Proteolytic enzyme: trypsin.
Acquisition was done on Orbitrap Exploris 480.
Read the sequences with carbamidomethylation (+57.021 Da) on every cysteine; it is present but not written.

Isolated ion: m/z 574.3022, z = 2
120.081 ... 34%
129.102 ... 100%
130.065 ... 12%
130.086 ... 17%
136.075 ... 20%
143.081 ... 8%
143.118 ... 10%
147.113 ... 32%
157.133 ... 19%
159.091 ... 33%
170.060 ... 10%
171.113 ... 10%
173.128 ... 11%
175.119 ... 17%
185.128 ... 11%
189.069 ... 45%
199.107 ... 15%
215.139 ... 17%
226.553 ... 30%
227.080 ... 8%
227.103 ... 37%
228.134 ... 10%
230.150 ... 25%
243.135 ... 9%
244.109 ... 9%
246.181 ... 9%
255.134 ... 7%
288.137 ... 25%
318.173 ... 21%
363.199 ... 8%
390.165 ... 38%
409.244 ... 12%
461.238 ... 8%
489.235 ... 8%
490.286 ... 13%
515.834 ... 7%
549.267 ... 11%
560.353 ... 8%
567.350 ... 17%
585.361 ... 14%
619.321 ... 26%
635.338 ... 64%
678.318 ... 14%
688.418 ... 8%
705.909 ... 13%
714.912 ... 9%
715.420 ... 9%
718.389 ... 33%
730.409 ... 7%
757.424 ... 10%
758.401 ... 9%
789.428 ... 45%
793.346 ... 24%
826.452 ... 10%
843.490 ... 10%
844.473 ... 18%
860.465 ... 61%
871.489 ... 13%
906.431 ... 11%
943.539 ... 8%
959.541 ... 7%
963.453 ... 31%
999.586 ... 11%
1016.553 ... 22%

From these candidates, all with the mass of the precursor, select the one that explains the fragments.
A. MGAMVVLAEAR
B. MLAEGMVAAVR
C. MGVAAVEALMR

C
The b and y ion matches total 4 for A, 2 for B and 9 for C.

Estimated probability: 99%
Peak assignments:
y1: 175.119
y5: 619.321
y6: 718.389
y7: 789.428
y8: 860.465
y9: 959.541
y10: 1016.553
b2: 189.069
b3: 288.137
int. GVA: 228.134